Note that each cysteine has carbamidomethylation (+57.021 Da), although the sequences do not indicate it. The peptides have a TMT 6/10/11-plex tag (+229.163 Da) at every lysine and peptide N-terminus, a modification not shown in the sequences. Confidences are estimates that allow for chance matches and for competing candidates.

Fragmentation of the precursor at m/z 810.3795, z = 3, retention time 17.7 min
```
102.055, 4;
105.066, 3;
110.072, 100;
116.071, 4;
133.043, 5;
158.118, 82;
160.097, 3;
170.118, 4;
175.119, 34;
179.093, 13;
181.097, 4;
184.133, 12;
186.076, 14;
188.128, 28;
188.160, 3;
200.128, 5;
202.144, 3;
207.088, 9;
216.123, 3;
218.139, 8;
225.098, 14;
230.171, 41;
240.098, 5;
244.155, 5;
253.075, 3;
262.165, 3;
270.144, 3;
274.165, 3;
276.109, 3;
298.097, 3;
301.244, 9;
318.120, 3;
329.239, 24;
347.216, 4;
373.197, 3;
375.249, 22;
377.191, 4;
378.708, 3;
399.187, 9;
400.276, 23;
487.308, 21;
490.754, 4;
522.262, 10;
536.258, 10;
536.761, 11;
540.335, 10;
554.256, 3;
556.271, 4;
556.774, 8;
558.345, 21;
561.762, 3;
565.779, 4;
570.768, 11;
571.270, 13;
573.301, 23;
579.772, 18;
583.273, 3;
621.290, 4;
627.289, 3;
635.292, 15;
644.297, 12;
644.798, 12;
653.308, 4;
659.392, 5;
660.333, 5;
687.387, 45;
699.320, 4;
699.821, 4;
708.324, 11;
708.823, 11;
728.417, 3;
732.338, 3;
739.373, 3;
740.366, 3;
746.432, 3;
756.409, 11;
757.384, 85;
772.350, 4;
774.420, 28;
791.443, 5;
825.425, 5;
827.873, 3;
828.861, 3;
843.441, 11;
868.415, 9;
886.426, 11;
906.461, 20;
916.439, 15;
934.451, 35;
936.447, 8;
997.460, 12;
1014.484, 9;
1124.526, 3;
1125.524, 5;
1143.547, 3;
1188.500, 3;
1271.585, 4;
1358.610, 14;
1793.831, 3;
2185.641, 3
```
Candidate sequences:
  VASAESCHSEQQEPSPTAER | 0.99
Modifications: only the fixed ones
Precursor error: +1.6 ppm
Share of listed intensity explained: 70%
Cleavages seen: 16 of 19
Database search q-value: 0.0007
Protein: Alpha- and gamma-adaptin-binding protein p34 (Aagab, Q8R2R3)
Species: Mus musculus
Observed mass: 2428.117 Da
Stretches of unproven order: P16-E19
Fragment matches: 175.119 -> y1 | 573.301 -> y5 | 660.333 -> y6 | 757.384 -> y7 | 886.426 -> y8 | 1014.484 -> y9 | 1271.585 -> y11 | 1358.610 -> y12 | 329.239 -> b1 | 400.276 -> b2 | 487.308 -> b3 | 558.345 -> b4 | 687.387 -> b5 | 774.420 -> b6 | 934.451 -> b7 | 536.258 -> b8++ | 579.772 -> b9++ | 644.297 -> b10++ | 708.324 -> b11++ | 772.350 -> b12++ | 556.271 -> y5-NH3 | 739.373 -> y7-H2O | 868.415 -> y8-H2O | 997.460 -> y9-NH3 | 1124.526 -> y10-H2O | 1125.524 -> y10-NH3 | 627.289 -> y11-H2O++ | 540.335 -> b4-H2O | 756.409 -> b6-H2O | 916.439 -> b7-H2O | 570.768 -> b9-H2O++ | 635.292 -> b10-H2O++ | 699.320 -> b11-H2O++ | 827.873 -> b13-H2O++ | 301.244 -> a1 | 659.392 -> a5 | 906.461 -> a7 | 207.088 -> int(HS-H2O) | 225.098 -> int(HS) | 270.144 -> int(PTA) | 298.097 -> int(CH) | 399.187 -> int(PTAE) | 583.273 -> int(PSPTAE) | 102.055 -> imm(E) | 110.072 -> imm(H) | 133.043 -> imm(C(cam)) | 230.171 -> cleaved tag | 536.761 -> b8++ isotope | 571.270 -> b9-H2O++ isotope | 644.798 -> b10++ isotope | 699.821 -> b11-H2O++ isotope | 708.823 -> b11++ isotope

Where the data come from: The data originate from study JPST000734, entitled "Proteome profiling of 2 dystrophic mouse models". organism=Mus musculus. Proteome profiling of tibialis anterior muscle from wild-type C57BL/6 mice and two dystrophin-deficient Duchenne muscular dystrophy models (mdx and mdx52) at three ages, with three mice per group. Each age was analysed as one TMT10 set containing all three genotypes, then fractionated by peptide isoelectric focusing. Sample conditions: strain: C57BL/6 background; material: tibialis anterior muscle; health: mixed: healthy and Duchenne muscular dystrophy models; time: 80 weeks of age; multiplexed genotypes: wild type, mdx, mdx52 (3 mice each); fraction: IEF fraction 47. Peptides were produced with trypsin as the protease. Instrument and fragmentation method: Q Exactive, HCD.